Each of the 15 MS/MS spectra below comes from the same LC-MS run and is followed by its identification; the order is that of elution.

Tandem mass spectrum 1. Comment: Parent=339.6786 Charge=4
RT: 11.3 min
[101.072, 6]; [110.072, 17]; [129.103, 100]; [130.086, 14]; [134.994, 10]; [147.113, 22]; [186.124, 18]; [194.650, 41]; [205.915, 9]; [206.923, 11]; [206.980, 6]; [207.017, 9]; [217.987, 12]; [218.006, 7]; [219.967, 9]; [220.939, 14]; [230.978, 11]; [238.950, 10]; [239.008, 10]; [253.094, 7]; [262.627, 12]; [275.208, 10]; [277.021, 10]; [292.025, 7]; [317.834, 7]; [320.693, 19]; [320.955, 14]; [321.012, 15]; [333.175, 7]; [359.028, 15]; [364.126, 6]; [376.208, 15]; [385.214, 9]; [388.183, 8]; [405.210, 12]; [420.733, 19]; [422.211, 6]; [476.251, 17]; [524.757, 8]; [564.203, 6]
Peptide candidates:
1. GKSDQAEHDLKK: near certain
Stretches of unproven order: G1-K2, S3-D4, H8-D9
Annotation: {"y1": 147.113, "y2": 275.208, "y3^2": 194.650, "y5^2": 320.693, "y6^2": 385.214, "y7^2": 420.733, "b2": 186.124, "b4": 388.183, "y1-H2O": 129.103, "y1-NH3": 130.086, "y6-H2O^2": 376.208, "y8-NH3^2": 476.251, "imm(Q)": 101.072, "imm(H)": 110.072}

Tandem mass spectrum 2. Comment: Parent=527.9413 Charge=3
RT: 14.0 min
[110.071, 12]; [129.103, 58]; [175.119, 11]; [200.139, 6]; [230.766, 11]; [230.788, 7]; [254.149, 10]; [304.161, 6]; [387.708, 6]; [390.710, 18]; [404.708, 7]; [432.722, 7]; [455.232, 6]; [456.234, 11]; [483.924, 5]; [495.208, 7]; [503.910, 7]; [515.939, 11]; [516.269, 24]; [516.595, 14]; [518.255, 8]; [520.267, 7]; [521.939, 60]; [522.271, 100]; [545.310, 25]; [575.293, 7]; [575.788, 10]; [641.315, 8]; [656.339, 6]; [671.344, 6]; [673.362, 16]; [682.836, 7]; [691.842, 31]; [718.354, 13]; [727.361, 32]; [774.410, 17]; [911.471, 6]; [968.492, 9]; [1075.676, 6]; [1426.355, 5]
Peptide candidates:
1. KATNQAGHTQGALER: near certain
Stretches of unproven order: N4-Q5, G11-L13
Annotation: {"y1": 175.119, "y2": 304.161, "y5": 545.310, "y6": 673.362, "y7": 774.410, "y7^2": 387.708, "y8": 911.471, "y8^2": 456.234, "y9": 968.492, "y10^2": 520.267, "y12^2": 641.315, "y13^2": 691.842, "y14^2": 727.361, "b2": 200.139, "b7": 671.344, "b8^2": 404.708, "b9^2": 455.232, "y6-NH3": 656.339, "y11-H2O^2": 575.293, "y11-NH3^2": 575.788, "y13-H2O^2": 682.836, "y14-H2O^2": 718.354, "parent-H2O^3": 521.939, "parent-NH3^3": 522.271, "imm(H)": 110.071}

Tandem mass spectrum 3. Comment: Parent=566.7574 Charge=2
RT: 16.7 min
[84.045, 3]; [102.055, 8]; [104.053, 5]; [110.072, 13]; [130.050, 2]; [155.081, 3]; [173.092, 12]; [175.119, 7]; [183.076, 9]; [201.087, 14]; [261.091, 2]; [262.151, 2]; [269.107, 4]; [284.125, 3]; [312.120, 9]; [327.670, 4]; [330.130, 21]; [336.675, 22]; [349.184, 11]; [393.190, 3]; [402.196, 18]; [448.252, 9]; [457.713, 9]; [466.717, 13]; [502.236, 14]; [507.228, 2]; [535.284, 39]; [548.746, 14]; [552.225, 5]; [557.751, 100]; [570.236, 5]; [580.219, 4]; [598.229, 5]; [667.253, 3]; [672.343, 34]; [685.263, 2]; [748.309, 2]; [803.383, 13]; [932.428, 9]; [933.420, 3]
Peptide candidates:
1. EAEMHSVSSR: near certain
Stretches of unproven order: none
Annotation: {"y1": 175.119, "y2": 262.151, "y3": 349.184, "y4": 448.252, "y5": 535.284, "y6": 672.343, "y6^2": 336.675, "y7": 803.383, "y7^2": 402.196, "y8": 932.428, "y8^2": 466.717, "y9^2": 502.236, "b2": 201.087, "b3": 330.130, "b5": 598.229, "b6": 685.263, "y6-H2O^2": 327.670, "y7-H2O^2": 393.190, "y8-H2O^2": 457.713, "b2-H2O": 183.076, "b3-H2O": 312.120, "b5-H2O": 580.219, "b6-H2O": 667.253, "a1": 102.055, "a2": 173.092, "a5": 570.236, "parent-H2O^2": 557.751, "internal EM": 261.091, "internal MH": 269.107, "imm(E-H2O)": 84.045, "imm(M)": 104.053, "imm(H)": 110.072}

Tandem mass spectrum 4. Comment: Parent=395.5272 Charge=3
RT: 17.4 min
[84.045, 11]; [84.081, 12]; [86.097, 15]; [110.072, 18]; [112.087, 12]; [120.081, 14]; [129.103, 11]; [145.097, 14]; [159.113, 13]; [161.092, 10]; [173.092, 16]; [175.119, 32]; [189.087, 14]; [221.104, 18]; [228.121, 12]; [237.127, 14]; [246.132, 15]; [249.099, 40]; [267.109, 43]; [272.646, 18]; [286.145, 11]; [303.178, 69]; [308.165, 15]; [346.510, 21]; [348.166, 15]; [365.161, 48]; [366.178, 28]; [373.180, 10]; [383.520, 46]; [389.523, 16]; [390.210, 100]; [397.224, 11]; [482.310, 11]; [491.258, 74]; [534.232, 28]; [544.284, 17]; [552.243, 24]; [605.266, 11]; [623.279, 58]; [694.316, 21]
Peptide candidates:
1. EHVADAATSGAR: near certain
Stretches of unproven order: E1-H2, A4-D5, G10-A11
Annotation: {"y1": 175.119, "y3": 303.178, "y4": 390.210, "y5": 491.258, "y5^2": 246.132, "b2": 267.109, "b3": 366.178, "b5": 552.243, "b6": 623.279, "b7": 694.316, "y4-NH3": 373.180, "y5-H2O^2": 237.127, "y6-H2O": 544.284, "y6-H2O^2": 272.646, "y7-H2O^2": 308.165, "b2-H2O": 249.099, "b3-H2O": 348.166, "b5-H2O": 534.232, "b6-H2O": 605.266, "parent-H2O^3": 389.523, "internal AT-CO": 145.097, "internal TS-CO": 161.092, "internal AT": 173.092, "internal TS": 189.087, "imm(E-H2O)": 84.045, "imm(H)": 110.072, "imm(R-NH3)": 112.087}

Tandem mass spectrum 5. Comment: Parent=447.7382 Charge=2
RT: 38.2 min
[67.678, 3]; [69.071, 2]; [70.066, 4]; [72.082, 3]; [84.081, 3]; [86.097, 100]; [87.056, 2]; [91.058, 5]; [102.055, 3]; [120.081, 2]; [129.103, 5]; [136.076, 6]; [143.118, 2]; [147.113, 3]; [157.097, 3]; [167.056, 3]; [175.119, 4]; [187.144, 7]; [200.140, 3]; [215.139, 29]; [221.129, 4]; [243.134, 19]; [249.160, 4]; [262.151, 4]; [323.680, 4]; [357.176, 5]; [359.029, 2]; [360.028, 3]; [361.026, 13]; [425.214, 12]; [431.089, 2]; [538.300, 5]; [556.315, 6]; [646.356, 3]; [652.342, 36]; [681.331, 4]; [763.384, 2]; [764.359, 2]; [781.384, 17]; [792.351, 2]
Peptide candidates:
1. IENIYSR: near certain
Stretches of unproven order: none
Annotation: {"y1": 175.119, "y2": 262.151, "y3": 425.214, "y4": 538.300, "y5": 652.342, "y6": 781.384, "b2": 243.134, "b3": 357.176, "y6-NH3": 764.359, "a2": 215.139, "imm(L/I)": 86.097, "imm(N)": 87.056, "imm(E)": 102.055, "imm(Y)": 136.076}

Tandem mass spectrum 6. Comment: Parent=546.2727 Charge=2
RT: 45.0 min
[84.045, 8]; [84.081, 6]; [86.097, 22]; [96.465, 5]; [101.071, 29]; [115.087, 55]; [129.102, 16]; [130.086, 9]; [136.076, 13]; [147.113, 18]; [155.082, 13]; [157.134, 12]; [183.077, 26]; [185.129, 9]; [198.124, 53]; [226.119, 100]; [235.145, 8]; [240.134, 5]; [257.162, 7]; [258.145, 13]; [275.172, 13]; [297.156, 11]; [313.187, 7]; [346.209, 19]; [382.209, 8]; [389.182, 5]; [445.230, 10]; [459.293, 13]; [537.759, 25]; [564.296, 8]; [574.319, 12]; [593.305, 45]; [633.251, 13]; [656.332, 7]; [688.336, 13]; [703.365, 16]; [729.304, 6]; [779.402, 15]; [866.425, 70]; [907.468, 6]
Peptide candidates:
1. KEMEDIAQK: near certain
Stretches of unproven order: K1-E2
Annotation: {"y1": 147.113, "y2": 275.172, "y3": 346.209, "y4": 459.293, "y5": 574.319, "y6": 703.365, "b2": 258.145, "b3": 389.182, "b5": 633.251, "y1-H2O": 129.102, "y1-NH3": 130.086, "y2-H2O": 257.162, "b2-H2O": 240.134, "parent-NH3^2": 537.759, "internal IAQ": 313.187, "imm(E-H2O)": 84.045, "imm(K-NH3)": 84.081, "imm(L/I)": 86.097, "imm(Q)": 101.071}

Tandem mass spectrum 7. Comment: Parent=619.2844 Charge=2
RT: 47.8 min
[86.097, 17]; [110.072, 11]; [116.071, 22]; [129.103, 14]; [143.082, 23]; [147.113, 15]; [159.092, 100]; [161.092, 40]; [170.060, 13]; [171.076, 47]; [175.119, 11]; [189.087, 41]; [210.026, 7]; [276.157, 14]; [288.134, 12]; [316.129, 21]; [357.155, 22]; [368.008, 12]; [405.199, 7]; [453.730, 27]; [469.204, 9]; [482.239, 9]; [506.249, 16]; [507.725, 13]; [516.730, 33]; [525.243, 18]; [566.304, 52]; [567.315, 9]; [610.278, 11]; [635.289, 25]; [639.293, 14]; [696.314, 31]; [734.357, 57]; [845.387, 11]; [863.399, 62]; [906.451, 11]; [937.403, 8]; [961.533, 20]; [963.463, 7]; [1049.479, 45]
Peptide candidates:
1. STWEVETEEK: near certain
Stretches of unproven order: S1-T2
Annotation: {"y1": 147.113, "y2": 276.157, "y3": 405.199, "y4": 506.249, "y5": 635.289, "y6": 734.357, "y7": 863.399, "y8": 1049.479, "y8^2": 525.243, "b2": 189.087, "y1-H2O": 129.103, "y7-H2O": 845.387, "y8-NH3^2": 516.730, "b2-H2O": 171.076, "b3-H2O": 357.155, "a2": 161.092, "parent-H2O^2": 610.278, "internal TW": 288.134, "internal WE": 316.129, "imm(W)": 159.092}

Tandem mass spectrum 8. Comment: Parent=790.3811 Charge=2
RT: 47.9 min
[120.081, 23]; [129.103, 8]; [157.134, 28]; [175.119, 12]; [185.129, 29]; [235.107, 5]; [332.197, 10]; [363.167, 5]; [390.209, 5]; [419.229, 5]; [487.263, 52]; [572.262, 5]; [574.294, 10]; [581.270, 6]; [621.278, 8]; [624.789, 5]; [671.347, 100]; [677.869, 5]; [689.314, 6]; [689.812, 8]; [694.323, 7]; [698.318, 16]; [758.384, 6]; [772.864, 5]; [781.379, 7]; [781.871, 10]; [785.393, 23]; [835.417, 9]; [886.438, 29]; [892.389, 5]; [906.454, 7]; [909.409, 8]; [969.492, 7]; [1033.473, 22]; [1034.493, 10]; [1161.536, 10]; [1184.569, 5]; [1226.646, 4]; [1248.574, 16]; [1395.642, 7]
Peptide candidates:
1. AIFSQM(ox)TNPSPSQR: near certain
Stretches of unproven order: A1-I2, S12-Q13
Annotation: {"y1": 175.119, "y3": 390.209, "y4": 487.263, "y5": 574.294, "y6": 671.347, "y7": 785.393, "y8": 886.438, "y9": 1033.473, "y10": 1161.536, "y10^2": 581.270, "y11": 1248.574, "y11^2": 624.789, "y12": 1395.642, "y12^2": 698.318, "b2": 185.129, "b3": 332.197, "b4": 419.229, "b6": 694.323, "b8": 909.409, "y10-H2O^2": 572.262, "y11-CH4SO": 1184.569, "y12-H2O^2": 689.314, "y12-NH3^2": 689.812, "b8-NH3": 892.389, "a2": 157.134, "parent-CH4SO^2": 758.384, "parent-H2O^2": 781.379, "parent-NH3^2": 781.871, "internal FS": 235.107, "internal FSQ": 363.167, "imm(F)": 120.081}

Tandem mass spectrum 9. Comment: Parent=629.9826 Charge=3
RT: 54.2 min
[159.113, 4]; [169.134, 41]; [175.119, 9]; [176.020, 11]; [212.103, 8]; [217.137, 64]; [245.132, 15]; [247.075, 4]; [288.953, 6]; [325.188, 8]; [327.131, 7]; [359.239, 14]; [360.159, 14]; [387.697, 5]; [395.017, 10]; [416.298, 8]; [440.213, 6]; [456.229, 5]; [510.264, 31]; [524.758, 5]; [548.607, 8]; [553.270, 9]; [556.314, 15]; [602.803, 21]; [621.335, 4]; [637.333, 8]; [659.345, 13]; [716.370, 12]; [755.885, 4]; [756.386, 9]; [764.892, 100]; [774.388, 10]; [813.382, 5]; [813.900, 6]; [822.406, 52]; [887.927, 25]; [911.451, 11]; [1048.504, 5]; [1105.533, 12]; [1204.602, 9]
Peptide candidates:
1. IMDPNIVGHHHYDIAR: near certain
Stretches of unproven order: Y12-D13, I14-A15
Annotation: {"y1": 175.119, "y3": 359.239, "y5": 637.333, "y6": 774.388, "y6^2": 387.697, "y7": 911.451, "y7^2": 456.229, "y8": 1048.504, "y8^2": 524.758, "y9": 1105.533, "y9^2": 553.270, "y10": 1204.602, "y10^2": 602.803, "y11^2": 659.345, "y12^2": 716.370, "y13^2": 764.892, "y13^3": 510.264, "y14^2": 822.406, "y14^3": 548.607, "y15^2": 887.927, "b2": 245.132, "b3": 360.159, "y6-H2O": 756.386, "y13-H2O^2": 755.885, "y14-NH3^2": 813.900, "b14-NH3^2": 813.382, "a2": 217.137, "internal PN": 212.103, "internal MD": 247.075, "internal PNI": 325.188, "internal DPN": 327.131, "internal DPNI": 440.213}

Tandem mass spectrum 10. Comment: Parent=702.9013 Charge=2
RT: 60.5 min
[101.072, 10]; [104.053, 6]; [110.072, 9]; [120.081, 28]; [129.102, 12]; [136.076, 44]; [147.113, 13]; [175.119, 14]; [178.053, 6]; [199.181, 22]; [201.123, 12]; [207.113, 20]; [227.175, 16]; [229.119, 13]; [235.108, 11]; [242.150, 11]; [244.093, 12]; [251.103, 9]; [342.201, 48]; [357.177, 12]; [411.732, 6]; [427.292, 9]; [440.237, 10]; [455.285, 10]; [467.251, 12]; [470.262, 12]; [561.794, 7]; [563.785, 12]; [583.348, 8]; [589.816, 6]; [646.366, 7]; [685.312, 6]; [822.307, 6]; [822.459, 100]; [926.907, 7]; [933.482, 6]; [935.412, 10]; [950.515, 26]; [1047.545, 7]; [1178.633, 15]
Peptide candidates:
1. ILDIQPTAIHQR: near certain
Stretches of unproven order: P6-I9, H10-Q11
Annotation: {"y1": 175.119, "y3": 440.237, "y7": 822.459, "y7^2": 411.732, "y8": 950.515, "y10": 1178.633, "y10^2": 589.816, "y11^2": 646.366, "b2": 227.175, "b3": 342.201, "b4": 455.285, "b5": 583.348, "y8-NH3": 933.482, "y8-NH3^2": 467.251, "a2": 199.181, "a4": 427.292, "internal LD-CO": 201.123, "internal LD": 229.119, "internal IQ": 242.150, "internal DIQ": 357.177, "internal LDIQ": 470.262, "imm(Q)": 101.072, "imm(H)": 110.072}

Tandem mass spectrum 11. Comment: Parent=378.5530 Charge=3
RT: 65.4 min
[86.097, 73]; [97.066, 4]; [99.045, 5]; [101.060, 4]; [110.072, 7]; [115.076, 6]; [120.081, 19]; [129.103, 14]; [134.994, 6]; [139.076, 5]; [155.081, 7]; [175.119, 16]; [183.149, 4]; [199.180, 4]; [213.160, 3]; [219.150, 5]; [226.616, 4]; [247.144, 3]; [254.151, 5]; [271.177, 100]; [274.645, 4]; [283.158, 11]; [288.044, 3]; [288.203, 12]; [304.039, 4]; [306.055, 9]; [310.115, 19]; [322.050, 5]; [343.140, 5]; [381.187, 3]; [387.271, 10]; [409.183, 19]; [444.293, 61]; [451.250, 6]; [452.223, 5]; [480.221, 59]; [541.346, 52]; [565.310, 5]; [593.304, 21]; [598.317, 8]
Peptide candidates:
1. DGHVALPGVLR: near certain
Stretches of unproven order: D1-H3
Annotation: {"y1": 175.119, "y2": 288.203, "y3": 387.271, "y4": 444.293, "y5": 541.346, "y5^2": 271.177, "b3": 310.115, "b4": 409.183, "b5": 480.221, "b6": 593.304, "a4": 381.187, "a5": 452.223, "a6": 565.310, "internal PG": 155.081, "internal VL": 213.160, "internal PGV": 254.151, "imm(L/I)": 86.097, "imm(H)": 110.072}

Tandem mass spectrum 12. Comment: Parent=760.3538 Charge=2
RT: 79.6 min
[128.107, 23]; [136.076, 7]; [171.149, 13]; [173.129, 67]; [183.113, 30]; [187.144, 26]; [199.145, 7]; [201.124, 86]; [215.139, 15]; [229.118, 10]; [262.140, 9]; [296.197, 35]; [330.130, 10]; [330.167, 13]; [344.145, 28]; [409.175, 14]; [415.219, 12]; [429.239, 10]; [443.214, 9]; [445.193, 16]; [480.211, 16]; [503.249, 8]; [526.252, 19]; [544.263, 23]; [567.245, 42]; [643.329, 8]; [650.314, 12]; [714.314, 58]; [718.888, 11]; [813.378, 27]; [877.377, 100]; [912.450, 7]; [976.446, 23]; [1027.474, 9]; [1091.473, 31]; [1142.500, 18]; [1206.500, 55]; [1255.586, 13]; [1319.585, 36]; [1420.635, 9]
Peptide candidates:
1. VTLDDVYFSAM(ox)DK: near certain
Stretches of unproven order: D12-K13
Annotation: {"y2": 262.140, "y3": 409.175, "y4": 480.211, "y5": 567.245, "y6": 714.314, "y7": 877.377, "y8": 976.446, "y9": 1091.473, "y10": 1206.500, "y11": 1319.585, "y12": 1420.635, "b2": 201.124, "b4": 429.239, "b5": 544.263, "b6": 643.329, "y5-CH4SO": 503.249, "y6-CH4SO": 650.314, "y7-CH4SO": 813.378, "y8-CH4SO": 912.450, "y9-CH4SO": 1027.474, "y10-CH4SO": 1142.500, "y11-CH4SO": 1255.586, "b2-H2O": 183.113, "b3-H2O": 296.197, "b5-H2O": 526.252, "a2": 173.129, "internal TL-CO": 187.144, "internal TL": 215.139, "internal LD": 229.118, "internal DDV": 330.130, "internal TLD": 330.167, "internal LDD": 344.145, "internal LDDV": 443.214, "internal TLDD": 445.193, "imm(Y)": 136.076}

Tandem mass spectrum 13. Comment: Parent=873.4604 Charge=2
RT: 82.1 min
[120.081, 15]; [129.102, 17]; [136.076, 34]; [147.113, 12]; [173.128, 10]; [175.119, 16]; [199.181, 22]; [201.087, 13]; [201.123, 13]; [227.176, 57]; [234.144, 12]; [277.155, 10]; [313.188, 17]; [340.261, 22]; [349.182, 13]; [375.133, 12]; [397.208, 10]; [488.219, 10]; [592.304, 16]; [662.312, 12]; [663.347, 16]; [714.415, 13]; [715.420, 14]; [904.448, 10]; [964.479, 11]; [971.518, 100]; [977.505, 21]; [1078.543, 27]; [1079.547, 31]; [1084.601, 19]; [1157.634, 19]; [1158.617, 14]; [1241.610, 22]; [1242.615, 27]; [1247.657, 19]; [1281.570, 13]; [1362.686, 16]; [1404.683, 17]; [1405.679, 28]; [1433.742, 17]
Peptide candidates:
1. LAQADYLPTEQDILR: very likely
Stretches of unproven order: L1-Q3, P8-L14
Annotation: {"y1": 175.119, "y8": 971.518, "y9": 1084.601, "y10": 1247.657, "y11": 1362.686, "y12": 1433.742, "b3": 313.188, "b6": 662.312, "imm(Y)": 136.076}

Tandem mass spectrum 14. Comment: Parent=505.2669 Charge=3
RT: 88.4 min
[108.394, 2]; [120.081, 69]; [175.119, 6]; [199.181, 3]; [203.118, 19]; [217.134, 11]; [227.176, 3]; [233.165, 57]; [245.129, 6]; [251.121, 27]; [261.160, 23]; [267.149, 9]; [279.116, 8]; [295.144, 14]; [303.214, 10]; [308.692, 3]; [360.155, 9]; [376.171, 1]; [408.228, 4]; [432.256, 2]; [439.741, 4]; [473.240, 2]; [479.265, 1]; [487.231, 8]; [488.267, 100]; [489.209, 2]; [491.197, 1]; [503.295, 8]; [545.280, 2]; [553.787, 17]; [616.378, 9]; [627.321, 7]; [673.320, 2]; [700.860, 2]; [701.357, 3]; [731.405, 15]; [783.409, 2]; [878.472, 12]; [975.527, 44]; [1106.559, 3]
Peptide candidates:
1. LFFMPFDLAEKR: near certain
Stretches of unproven order: none
Annotation: {"y1": 175.119, "y2": 303.214, "y3": 432.256, "y4": 503.295, "y5": 616.378, "y5^2": 308.692, "y6": 731.405, "y7": 878.472, "y7^2": 439.741, "y8": 975.527, "y8^2": 488.267, "y9": 1106.559, "y9^2": 553.787, "y10^2": 627.321, "y11^2": 700.860, "b2": 261.160, "b3": 408.228, "y8-H2O^2": 479.265, "a2": 233.165, "internal PF-CO": 217.134, "internal PF": 245.129, "internal FM-CO": 251.121, "internal FF-CO": 267.149, "internal FM": 279.116, "internal FF": 295.144, "internal PFD": 360.155, "internal FMP": 376.171, "internal PFDL": 473.240, "internal MPFD": 491.197, "internal PFDLAE": 673.320, "imm(F)": 120.081, "y11^2 13C": 701.357}

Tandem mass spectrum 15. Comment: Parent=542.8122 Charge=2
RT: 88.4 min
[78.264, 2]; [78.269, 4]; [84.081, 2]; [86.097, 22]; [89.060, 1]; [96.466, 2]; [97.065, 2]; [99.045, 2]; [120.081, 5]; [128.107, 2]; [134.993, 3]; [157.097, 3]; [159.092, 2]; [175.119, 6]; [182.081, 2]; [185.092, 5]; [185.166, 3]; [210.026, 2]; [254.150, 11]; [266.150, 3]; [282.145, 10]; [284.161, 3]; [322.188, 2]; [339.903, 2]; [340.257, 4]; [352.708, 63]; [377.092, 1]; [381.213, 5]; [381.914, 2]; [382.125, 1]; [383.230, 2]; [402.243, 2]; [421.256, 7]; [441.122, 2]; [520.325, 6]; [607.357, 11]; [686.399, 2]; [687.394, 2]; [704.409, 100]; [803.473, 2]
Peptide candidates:
1. (pyro)-QGIVPSVVFR: near certain
Stretches of unproven order: Q1-I3
Annotation: {"y1": 175.119, "y2": 322.188, "y3": 421.256, "y4": 520.325, "y5": 607.357, "y6": 704.409, "y6^2": 352.708, "y7": 803.473, "y7^2": 402.243, "b3": 282.145, "b4": 381.213, "y6-H2O": 686.399, "a3": 254.150, "internal PS-CO": 157.097, "internal PS": 185.092, "internal VPS-H2O": 266.150, "internal VPS": 284.161, "internal VPSV": 383.230, "imm(L/I)": 86.097, "imm(F)": 120.081}

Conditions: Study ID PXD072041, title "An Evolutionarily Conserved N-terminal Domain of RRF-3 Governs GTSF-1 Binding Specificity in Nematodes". Organisms in this study: Caenorhabditis briggsae and Pristionchus pacificus. Experimental condition: material: whole animals (gravid adults); genotype: wild type; treatment: IgG control (rabbit IgG); time: adult; extract: immunoprecipitation. Digest: trypsin. The measurements used Q Exactive Plus as the mass spectrometer and HCD for fragmentation.